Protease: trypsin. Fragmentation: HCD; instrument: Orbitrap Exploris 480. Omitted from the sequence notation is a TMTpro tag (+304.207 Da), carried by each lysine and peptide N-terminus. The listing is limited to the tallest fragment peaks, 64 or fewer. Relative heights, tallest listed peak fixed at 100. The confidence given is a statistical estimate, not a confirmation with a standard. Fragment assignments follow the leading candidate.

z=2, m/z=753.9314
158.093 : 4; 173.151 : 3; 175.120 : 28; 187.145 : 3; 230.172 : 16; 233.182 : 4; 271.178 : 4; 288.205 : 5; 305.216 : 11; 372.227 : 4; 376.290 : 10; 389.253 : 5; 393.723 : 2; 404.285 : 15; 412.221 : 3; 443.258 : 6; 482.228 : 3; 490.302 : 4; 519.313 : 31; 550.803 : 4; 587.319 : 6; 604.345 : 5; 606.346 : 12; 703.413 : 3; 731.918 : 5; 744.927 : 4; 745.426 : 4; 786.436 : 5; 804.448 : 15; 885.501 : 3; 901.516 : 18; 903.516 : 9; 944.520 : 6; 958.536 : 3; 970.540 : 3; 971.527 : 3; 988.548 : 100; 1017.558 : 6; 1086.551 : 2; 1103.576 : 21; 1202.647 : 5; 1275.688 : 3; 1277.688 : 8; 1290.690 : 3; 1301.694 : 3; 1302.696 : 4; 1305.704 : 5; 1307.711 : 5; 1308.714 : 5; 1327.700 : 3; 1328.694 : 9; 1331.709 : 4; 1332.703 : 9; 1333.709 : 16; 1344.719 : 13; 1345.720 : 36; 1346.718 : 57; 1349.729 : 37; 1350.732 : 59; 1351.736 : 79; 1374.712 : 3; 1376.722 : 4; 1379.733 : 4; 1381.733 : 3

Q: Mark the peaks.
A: {"y1+ +R": 175.12, "y2+ +L": 288.21, "y3+ +T": 389.25, "y4+ +T": 490.30, "y5+ +N": 604.35, "y6+ +V": 703.41, "y8+ +PT": 901.52, "y9+ +S": 988.55, "y10+ +D": 1103.58, "b1+ +V": 404.29, "b2+ +D": 519.31, "b3+ +S": 606.35, "b5+ +PT": 804.45, "b6+ +V": 903.52, "b7+ +N": 1017.56, "y1-NH3+": 158.09, "y2-NH3+": 271.18, "y3-NH3+": 372.23, "y5-NH3+": 587.32, "y9-H2O+": 970.54, "y9-NH3+": 971.53, "y10-NH3+": 1086.55, "b5-H2O+": 786.44, "b6-H2O+": 885.50, "a1+": 376.29, "prec-H2O++": 744.93, "int. PTVN": 412.22, "tag ion": 305.22, "prec-H2O++ isotope": 745.43}

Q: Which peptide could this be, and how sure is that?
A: VDSPTVNTTLR (0.99)

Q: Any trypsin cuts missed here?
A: No missed sites.